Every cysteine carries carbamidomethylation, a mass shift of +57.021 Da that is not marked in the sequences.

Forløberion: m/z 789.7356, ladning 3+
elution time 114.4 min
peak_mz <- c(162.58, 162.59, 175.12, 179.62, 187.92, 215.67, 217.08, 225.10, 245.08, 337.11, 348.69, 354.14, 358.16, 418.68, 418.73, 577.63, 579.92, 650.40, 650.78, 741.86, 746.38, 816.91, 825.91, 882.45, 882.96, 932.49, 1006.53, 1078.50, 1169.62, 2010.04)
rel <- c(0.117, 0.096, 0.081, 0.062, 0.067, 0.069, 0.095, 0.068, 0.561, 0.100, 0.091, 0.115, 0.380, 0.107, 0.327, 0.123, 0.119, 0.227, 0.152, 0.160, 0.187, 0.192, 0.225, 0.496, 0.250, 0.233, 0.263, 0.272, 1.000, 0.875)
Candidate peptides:
* DELFVLEQSHPQVVLTAGNDR [90%]
Mods: none; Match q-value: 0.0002; Precursor neutral mass: 2366.185 Da; Stretches of unproven order: D1-E2, F4-V5, E7-H10, P11-V14, L15-D20
Explained peaks: 175.12 = y1+ | 217.08 = a2+ | 245.08 = b2+ | 358.16 = b3+ | 746.38 = y7+ | 816.91 = y15-H2O++ | 825.91 = y15++ | 882.45 = y16++ | 1169.62 = y11+ | 2010.04 = y18+

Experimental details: organism=Carassius carassius. Recorded for this sample: material: brain; extract: phosphopeptides (TiO2 enrichment). Proteins were digested with trypsin. The peptides were measured on Q Exactive.